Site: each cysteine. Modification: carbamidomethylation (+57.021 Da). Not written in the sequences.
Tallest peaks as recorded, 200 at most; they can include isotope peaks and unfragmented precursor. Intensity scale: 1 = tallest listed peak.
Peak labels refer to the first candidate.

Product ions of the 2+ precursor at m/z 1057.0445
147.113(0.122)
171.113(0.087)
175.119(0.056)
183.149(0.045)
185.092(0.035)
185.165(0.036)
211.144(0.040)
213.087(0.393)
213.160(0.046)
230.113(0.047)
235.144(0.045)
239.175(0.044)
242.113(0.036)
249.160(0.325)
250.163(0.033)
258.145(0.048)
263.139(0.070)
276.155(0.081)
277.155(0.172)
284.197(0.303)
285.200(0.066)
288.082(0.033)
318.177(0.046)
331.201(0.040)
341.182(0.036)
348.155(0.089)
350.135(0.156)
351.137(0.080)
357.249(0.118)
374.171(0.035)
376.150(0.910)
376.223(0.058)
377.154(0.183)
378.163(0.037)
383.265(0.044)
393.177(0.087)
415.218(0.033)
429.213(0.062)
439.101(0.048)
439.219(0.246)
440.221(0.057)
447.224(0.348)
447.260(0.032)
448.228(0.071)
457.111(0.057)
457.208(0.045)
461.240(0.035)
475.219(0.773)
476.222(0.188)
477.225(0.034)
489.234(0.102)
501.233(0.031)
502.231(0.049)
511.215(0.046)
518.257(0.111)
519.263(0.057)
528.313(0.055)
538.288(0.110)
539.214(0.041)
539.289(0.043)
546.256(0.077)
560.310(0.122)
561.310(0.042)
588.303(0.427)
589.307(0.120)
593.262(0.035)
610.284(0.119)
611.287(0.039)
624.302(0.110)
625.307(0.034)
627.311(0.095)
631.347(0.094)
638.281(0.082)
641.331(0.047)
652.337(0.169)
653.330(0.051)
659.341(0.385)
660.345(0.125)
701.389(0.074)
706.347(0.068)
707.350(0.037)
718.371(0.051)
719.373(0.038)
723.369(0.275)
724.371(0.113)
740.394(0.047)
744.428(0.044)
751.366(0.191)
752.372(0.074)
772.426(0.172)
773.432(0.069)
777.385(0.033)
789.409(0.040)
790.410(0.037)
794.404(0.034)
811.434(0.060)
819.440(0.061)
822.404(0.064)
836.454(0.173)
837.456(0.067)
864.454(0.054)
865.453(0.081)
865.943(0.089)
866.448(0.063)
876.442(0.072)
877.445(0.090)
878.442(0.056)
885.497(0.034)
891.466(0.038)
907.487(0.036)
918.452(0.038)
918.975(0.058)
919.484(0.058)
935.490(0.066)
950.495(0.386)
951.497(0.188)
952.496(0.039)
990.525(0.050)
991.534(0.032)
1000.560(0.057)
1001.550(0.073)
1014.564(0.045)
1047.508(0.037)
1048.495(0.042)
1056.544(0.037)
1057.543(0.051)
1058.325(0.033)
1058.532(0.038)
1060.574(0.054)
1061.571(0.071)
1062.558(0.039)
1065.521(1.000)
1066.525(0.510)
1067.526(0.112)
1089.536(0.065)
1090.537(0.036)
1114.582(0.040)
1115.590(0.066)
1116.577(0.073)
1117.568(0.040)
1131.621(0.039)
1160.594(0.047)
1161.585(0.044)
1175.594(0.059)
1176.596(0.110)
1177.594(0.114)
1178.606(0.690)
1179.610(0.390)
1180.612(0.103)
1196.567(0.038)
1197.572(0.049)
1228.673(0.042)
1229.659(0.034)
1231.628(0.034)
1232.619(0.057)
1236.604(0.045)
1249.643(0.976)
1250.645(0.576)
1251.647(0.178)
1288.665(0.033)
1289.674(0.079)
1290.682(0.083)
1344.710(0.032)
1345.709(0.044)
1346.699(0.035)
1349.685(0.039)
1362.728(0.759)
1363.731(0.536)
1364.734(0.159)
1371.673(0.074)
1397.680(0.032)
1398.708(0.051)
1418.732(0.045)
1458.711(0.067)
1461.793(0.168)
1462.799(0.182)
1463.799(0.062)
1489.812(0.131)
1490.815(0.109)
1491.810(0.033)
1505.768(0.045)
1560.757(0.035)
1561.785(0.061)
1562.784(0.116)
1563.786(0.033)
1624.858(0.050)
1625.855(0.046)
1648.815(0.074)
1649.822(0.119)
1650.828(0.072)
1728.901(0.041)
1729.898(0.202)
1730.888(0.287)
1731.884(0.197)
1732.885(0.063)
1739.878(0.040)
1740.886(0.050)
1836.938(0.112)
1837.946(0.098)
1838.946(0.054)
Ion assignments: 147.11 = y(1)+ | 185.09 = int PD-CO | 185.17 = int VI-CO | 213.09 = int PD | 213.16 = int VI | 235.14 = int YV-CO | 249.16 = a(2)+ | 250.16 = a(2)+ iso1 | 258.15 = y(2)-H2O+ | 263.14 = int YV | 276.16 = y(2)+ | 277.16 = b(2)+ | 284.20 = int VIA | 285.20 = int VIA iso1 | 376.15 = int YPD | 376.22 = int YVI | 377.15 = int YPD iso1 | 378.16 = int DYV | 439.22 = y(3)+ | 440.22 = y(3)+ iso1 | 447.26 = int YVIA | 461.24 = a(4)+ | 475.22 = int PDYV | 476.22 = int PDYV iso1 | 477.23 = int PDYV iso2 | 489.23 = b(4)+ | 538.29 = y(4)+ | 539.21 = int YPDY | 539.29 = y(4)+ iso1 | 588.30 = int PDYVI | 589.31 = int PDYVI iso1 | 652.34 = y(5)+ | 659.34 = int PDYVIA | 660.35 = int PDYVIA iso1 | 706.35 = y(6)-NH3+ | 707.35 = y(6)-NH3+ iso1 | 723.37 = y(6)+ | 724.37 = y(6)+ iso1 | 751.37 = b(6)+ | 752.37 = b(6)+ iso1 | 836.45 = y(7)+ | 837.46 = y(7)+ iso1 | 864.45 = b(7)+ | 907.49 = a(8)+ | 918.98 = y(16)++ | 919.48 = y(16)++ iso1 | 935.49 = b(8)+ | 950.50 = y(8)+ | 951.50 = y(8)+ iso1 | 952.50 = y(8)+ iso2 | 1047.51 = y(9)-H2O+ | 1048.50 = y(9)-NH3+ | 1065.52 = y(9)+ | 1066.53 = y(9)+ iso1 | 1067.53 = y(9)+ iso2 | 1160.59 = y(10)-H2O+ | 1178.61 = y(10)+ | 1179.61 = y(10)+ iso1 | 1180.61 = y(10)+ iso2 | 1231.63 = y(11)-H2O+ | 1232.62 = y(11)-NH3+ | 1249.64 = y(11)+ | 1250.65 = y(11)+ iso1 | 1251.65 = y(11)+ iso2 | 1344.71 = y(12)-H2O+ | 1345.71 = y(12)-NH3+ | 1362.73 = y(12)+ | 1363.73 = y(12)+ iso1 | 1364.73 = y(12)+ iso2 | 1461.79 = y(13)+ | 1462.80 = y(13)+ iso1 | 1463.80 = y(13)+ iso2 | 1624.86 = y(14)+ | 1625.86 = y(14)+ iso1 | 1739.88 = y(15)+ | 1740.89 = y(15)+ iso1 | 1836.94 = y(16)+ | 1837.95 = y(16)+ iso1 | 1838.95 = y(16)+ iso2
Assignment: LYPDYVIALN[Deamidated]NLANVYEK
Chance of being right: 98%
Alternatives: none
Modifications: deamidation on N10; Share of listed intensity explained: 65%; Cleavages seen: 16 of 17; Protein: Ycf37 gene product (ycf37, Q55551)

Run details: The sample was prepared from Synechocystis sp. PCC 6803 substr. GT-I. Bead-beating lysis in 8 M urea/TEAB, DTT/CAA reduction-alkylation, Lys-C then trypsin digestion, C18 Sep-Pak cleanup; nanoLC on 50 cm C18 column, 90 min gradient, Q Exactive HF data-dependent Top 8 acquisition. Sample details: strain: PCC 6803 substrain GT-I; material: cells; medium: BG-11; setting: turbidostat photobioreactor, artificial day-night light regime, 7% CO2. Digest: trypsin. Instrument: Q Exactive HF (fragmentation by HCD).